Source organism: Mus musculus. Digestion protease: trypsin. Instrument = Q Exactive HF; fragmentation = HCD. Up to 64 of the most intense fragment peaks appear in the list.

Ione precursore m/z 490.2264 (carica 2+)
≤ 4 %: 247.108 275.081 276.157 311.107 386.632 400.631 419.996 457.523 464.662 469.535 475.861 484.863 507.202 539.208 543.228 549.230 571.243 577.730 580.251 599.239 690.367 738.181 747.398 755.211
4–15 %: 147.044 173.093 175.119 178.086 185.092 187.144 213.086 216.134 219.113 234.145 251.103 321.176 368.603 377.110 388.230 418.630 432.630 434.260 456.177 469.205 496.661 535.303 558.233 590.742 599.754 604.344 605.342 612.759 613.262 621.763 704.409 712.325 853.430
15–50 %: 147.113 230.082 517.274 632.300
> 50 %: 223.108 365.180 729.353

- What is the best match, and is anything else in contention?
  SYPDENVR
Posterior probability: 98%

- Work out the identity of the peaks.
  223.108 is a2, 729.353 is y6, 365.180 is y6^2+, 632.300 is y5, 517.274 is y4, 175.119 is y1, 213.086 is int(PD), 251.103 is b2, 185.092 is int(PD-CO), 388.230 is y3, 712.325 is y6-NH3

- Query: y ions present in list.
  y1, y3, y4, y5 and y6.

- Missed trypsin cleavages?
  Count: 0.

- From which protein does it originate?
  Expressed sequence AI182371 (AI182371, A2AS37), residues 66 to 73.